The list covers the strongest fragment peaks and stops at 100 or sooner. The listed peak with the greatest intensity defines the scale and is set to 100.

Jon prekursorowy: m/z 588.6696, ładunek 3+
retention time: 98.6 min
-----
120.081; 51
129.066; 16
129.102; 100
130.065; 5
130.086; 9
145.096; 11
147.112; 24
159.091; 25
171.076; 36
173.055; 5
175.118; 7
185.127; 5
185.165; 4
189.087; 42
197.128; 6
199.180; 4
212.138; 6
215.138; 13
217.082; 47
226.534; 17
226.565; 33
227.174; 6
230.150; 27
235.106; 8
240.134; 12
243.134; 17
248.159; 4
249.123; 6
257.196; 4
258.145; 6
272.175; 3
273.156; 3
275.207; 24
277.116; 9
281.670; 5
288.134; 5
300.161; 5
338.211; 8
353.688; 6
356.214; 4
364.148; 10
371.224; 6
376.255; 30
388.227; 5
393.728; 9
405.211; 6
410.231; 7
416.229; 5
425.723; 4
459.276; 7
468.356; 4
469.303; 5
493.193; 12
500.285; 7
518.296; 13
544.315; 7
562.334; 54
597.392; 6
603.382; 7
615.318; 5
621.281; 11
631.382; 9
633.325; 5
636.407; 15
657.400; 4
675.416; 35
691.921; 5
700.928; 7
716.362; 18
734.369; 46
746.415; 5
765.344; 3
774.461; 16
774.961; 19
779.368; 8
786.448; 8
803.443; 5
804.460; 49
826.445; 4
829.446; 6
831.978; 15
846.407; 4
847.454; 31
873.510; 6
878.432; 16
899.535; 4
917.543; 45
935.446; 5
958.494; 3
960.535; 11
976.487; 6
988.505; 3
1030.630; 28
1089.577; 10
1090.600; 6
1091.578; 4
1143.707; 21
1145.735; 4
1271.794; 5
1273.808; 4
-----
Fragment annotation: imm. F (120.081), y(1)-18 (129.102), y(1)-17 (130.086), y(1) (147.112), imm. W (159.091), a(2) (189.087), LI-28 internal (199.180), TK-18 internal (212.138), LE-28 internal (215.138), b(2) (217.082), LI internal (227.174), TK internal (230.150), EK-18 internal (240.134), LE internal (243.134), FE-28 internal (249.123), y(2)-18 (257.196), EK internal (258.145), y(4)-17^2+ (273.156), y(2) (275.207), FE internal (277.116), y(4)^2+ (281.670), WT internal (288.134), y(5)^2+ (338.211), ILE internal (356.214), b(3) (364.148), y(3) (376.255), y(6)-18^2+ (393.728), FEK internal (405.211), WTK internal (416.229), y(7)^2+ (459.276), KLIL internal (468.356), LILE internal (469.303), b(4) (493.193), FEKL internal (518.296), y(4) (562.334), b(5) (621.281), y(10)^2+ (636.407), y(5)-18 (657.400), y(5) (675.416), y(11)-18^2+ (691.921), y(11)^2+ (700.928), b(6)-18 (716.362), b(6) (734.369), y(12)^2+ (774.461), y(12)^2+ 13C (774.961), y(6)-18 (786.448), y(6) (804.460), b(7)-18 (829.446), y(13)^2+ (831.978), b(7) (847.454), y(7)-18 (899.535), y(7) (917.543), b(8) (960.535), y(8) (1030.630), b(9) (1089.577), y(9) (1143.707), y(10) (1271.794)
Call: TDFEKLILEIWTKK
Probability: 99%
Other contenders: nothing close
Modifications: none; Cleavages seen: 13 of 13; Source protein: DNA-directed RNA polymerase subunit alpha (rpoA, H9UD69); Precursor neutral mass: 1762.987 Da; Residues the ladder does not order: none

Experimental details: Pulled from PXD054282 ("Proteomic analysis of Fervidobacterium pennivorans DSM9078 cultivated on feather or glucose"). Source organism: Fervidobacterium pennivorans DSM 9078. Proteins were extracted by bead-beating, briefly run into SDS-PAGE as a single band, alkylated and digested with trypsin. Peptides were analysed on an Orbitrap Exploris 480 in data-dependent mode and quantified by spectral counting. Protein digestion was performed with trypsin. MS used: Orbitrap Exploris 480.